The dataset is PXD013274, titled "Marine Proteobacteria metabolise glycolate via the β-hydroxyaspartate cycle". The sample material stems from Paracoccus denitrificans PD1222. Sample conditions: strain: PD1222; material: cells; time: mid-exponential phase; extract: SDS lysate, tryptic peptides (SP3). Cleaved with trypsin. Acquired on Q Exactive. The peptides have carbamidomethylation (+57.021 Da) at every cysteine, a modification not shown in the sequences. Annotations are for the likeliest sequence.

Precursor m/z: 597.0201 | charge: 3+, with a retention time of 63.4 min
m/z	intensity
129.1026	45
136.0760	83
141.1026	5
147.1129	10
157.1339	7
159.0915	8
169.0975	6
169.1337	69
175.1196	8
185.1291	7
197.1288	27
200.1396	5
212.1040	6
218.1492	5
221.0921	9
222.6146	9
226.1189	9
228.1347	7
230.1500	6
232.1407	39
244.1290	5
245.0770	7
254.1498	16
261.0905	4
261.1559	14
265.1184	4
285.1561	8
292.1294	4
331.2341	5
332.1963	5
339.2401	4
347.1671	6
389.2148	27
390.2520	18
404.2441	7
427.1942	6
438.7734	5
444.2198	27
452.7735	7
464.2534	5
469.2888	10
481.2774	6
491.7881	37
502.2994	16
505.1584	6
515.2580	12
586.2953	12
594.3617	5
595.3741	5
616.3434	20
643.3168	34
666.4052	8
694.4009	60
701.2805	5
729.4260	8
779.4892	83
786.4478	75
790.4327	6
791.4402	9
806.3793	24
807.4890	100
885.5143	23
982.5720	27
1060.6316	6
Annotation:
147.1129	y1 +K
261.1559	y2 +N
332.1963	y3 +A
389.2148	y4 +G
502.2994	y5 +I
616.3434	y6 +N
729.4260	y7 +L
786.4478	y8 +G
885.5143	y9 +V
982.5720	y10 +P
491.7881	y10++
185.1291	b2 +LA
469.2888	b4 +QR
694.4009	b7 +PAG
807.4890	b8 +I
404.2441	b8++
452.7735	b9++ +P
1060.6316	b11 +VG
129.1026	y1-H2O
244.1290	y2-NH3
157.1339	a2
666.4052	a7
779.4892	a8
141.1026	internal PA-CO
169.0975	internal PA
169.1337	internal PV-CO
197.1288	internal PV
200.1396	internal LN-CO
226.1189	internal PAG
228.1347	internal LN
254.1498	internal PVG
285.1561	internal GLN
481.2774	internal PVGLN
594.3617	internal PVGLNI
Hits:
#1 LAQRPAGIPVGLNIGANK (prob. 99%)
Mods: none
Calculated mass: 1788.0370 Da
Error: +0.8 ppm
Explained intensity: 67%
Backbone bonds with an ion: 13 of 17
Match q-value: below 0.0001
From protein: Dihydroorotate dehydrogenase (quinone) (Pden_2884, A1B624)
Location: 127-144
Protein's organism: Paracoccus denitrificans
Precursor neutral mass: 1788.038 Da
Probable co-eluting peptide: MEDEITYVYGAAPDGR (3+, m/z 596.27): y1 175.1196, y2 232.1407, b2 261.0905, y3 347.1671, y4 444.2198, b4 505.1584, y5 515.2580, y6 586.2953, y7 643.3168, y8 806.3793